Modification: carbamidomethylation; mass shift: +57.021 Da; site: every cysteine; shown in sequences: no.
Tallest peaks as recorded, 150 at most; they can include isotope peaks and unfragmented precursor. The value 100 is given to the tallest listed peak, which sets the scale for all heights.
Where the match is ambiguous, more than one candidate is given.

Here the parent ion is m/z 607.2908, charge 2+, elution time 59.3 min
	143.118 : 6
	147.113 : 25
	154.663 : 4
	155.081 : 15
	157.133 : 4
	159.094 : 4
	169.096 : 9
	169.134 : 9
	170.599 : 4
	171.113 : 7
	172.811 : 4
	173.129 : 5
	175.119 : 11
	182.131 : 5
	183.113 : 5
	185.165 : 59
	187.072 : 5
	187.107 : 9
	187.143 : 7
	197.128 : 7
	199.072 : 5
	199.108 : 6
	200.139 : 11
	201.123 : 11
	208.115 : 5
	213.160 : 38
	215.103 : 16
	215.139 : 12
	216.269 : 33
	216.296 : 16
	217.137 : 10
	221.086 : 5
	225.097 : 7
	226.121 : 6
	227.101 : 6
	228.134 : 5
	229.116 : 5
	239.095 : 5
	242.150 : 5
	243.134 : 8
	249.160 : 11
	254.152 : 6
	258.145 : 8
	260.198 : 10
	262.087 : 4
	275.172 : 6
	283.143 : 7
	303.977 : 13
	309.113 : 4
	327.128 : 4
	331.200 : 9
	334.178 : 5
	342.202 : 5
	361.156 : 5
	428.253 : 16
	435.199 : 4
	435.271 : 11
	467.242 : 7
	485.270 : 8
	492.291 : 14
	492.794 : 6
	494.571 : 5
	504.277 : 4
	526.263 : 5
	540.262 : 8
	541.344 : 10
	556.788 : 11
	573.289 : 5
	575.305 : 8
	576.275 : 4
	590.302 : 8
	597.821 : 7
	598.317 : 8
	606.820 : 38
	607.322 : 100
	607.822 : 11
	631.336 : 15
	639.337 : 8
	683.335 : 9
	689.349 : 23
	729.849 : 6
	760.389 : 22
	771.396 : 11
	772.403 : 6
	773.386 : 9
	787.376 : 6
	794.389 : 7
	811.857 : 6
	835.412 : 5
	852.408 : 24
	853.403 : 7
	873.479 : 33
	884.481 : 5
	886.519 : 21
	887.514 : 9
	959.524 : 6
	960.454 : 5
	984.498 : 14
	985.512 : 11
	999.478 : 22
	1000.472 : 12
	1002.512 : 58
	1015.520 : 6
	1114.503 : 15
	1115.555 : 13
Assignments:
147.113  y1
260.198  y2
575.305  y5
689.349  y6
852.408  y7
999.478  y8
1114.503  y9
215.103  b2
187.107  a2
334.178  a3
Peptide candidates:
- VDFYNADELK - 0.99
PTMs: none; Elemental formula: C55H80N12O19; Intensity explained: 13%; Protein: LARGE xylosyl- and glucuronyltransferase 1 (LARGE1, E1BDI0); Position in protein: 196-205; Species: Bos taurus; Neutral mass: 1212.567 Da; Order not fixed by the main ion series: A6-E8

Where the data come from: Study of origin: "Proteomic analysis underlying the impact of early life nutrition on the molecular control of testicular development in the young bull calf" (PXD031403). Material from Bos taurus was analysed. Experimental condition: material: testes parenchyma. Proteolytic enzyme: trypsin. The spectra come from Q Exactive, and fragmentation was by HCD.